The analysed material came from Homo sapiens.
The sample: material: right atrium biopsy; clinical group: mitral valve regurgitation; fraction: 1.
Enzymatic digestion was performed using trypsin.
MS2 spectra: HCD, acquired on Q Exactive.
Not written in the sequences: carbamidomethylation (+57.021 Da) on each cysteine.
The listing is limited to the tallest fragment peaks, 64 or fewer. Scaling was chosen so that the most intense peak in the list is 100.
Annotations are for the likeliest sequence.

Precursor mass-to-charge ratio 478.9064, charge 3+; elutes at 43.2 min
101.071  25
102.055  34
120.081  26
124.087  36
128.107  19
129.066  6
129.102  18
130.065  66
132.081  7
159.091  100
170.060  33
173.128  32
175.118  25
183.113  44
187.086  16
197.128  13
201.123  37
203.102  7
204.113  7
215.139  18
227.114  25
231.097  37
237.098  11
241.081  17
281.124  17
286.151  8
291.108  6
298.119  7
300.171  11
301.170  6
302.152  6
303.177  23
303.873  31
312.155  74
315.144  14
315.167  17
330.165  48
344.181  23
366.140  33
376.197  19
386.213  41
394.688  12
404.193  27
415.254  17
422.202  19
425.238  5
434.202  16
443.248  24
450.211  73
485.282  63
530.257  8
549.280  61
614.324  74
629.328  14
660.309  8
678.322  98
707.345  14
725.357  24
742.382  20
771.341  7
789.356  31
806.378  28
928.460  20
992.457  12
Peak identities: imm(Q) = 101.071, imm(E) = 102.055, imm(W) = 159.091, a2 = 173.128, y1 = 175.118, b2-H2O = 183.113, b2 = 201.123, internal TE-CO = 203.102, internal TE = 231.097, y2-NH3 = 286.151, internal IW = 300.171, y2 = 303.177, b3-H2O = 312.155, internal WQ = 315.144, b3 = 330.165, internal TEI = 344.181, y3-CH4SO = 386.213, y6-H2O^2+ = 394.688, a4 = 415.254, b4-H2O = 425.238, b4 = 443.248, y3 = 450.211, y4-CH4SO = 485.282, internal TEIW = 530.257, y4 = 549.280, y5-CH4SO = 614.324, b5 = 629.328, y5-H2O = 660.309, y5 = 678.322, y6-CH4SO = 742.382, y6-NH3 = 789.356, y6 = 806.378, y7-CH4SO = 928.460, y7 = 992.457
Putative IDs:
#1 VTEIWQEVM(+15.99)QR	0.99
Mods: oxidation on M9; Chemical formula: C62H99N17O20S; Bonds covered: 9 of 10; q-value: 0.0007; Protein match: Extracellular superoxide dismutase [Cu-Zn] (SOD3, P08294); Position in protein: 42-52; Stretches of unproven order: V1-T2